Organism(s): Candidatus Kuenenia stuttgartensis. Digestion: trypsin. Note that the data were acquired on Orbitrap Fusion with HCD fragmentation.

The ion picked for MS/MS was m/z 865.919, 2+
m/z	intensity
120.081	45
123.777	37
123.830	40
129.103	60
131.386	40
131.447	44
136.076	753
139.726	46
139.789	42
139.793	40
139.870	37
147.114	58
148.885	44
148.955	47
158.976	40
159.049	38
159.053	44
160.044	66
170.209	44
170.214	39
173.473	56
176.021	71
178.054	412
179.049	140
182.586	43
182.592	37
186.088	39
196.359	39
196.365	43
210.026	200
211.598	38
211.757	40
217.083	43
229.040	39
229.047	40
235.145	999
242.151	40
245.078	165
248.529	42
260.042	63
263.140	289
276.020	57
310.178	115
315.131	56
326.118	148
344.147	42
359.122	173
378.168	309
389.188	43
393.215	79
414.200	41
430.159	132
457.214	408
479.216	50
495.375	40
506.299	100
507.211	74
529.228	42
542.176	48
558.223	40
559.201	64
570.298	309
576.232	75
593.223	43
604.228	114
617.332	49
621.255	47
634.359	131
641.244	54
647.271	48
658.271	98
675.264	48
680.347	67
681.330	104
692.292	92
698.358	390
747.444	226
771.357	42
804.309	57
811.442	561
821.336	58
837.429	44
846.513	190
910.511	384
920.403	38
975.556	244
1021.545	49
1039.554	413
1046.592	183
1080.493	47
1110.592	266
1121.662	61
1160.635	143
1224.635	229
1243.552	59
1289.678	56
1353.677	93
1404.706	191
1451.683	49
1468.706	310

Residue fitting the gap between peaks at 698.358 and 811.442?
Measured gap 113.084 versus residue mass 113.084: a match to leucine or isoleucine (L/I).

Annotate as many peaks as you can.
147.114 y1 +K; 310.178 y2 +Y; 457.214 y3 +M(+15.99); 570.298 y4 +I; 698.358 y5 +Q; 811.442 y6 +I; 910.511 y7 +V; 1039.554 y8 +E; 1110.592 y9 +A; 1224.635 y10 +N; 1353.677 y11 +E; 1468.706 y12 +D; 263.140 b2 +YV; 378.168 b3 +D; 507.211 b4 +E; 621.255 b5 +N; 692.292 b6 +A; 821.336 b7 +E; 920.403 b8 +V; 129.103 y1-18; 393.215 y3-64; 506.299 y4-64; 634.359 y5-64; 681.330 y5-17; 747.444 y6-64; 846.513 y7-64; 975.556 y8-64; 1021.545 y8-18; 1046.592 y9-64; 1160.635 y10-64; 1289.678 y11-64; 1404.706 y12-64; 1451.683 y12-17; 604.228 b5-17; 675.264 b6-17; 804.309 b7-17; 235.145 a2; 479.216 a4; 186.088 int NA; 217.083 int DE-28; 242.151 int IQ; 245.078 int DE; 315.131 int ENA; 344.147 int VDE; 359.122 int DEN; 389.188 int QIM(+15.99); 414.200 int NAEV; 430.159 int DENA; 136.076 immonium Y

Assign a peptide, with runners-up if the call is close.
YVDENAEVIQIM(+15.99)YK, 0.99

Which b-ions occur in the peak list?
b2, b3, b4, b5, b6, b7 and b8.

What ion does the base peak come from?
m/z 235.145 is assigned as a2, that is, the first 2 residues (YV), charge 1+, minus CO.

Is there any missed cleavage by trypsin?
No missed sites.

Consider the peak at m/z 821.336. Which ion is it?
m/z 821.336, ion b7, the first 7 residues (YVDENAE), charge 1+.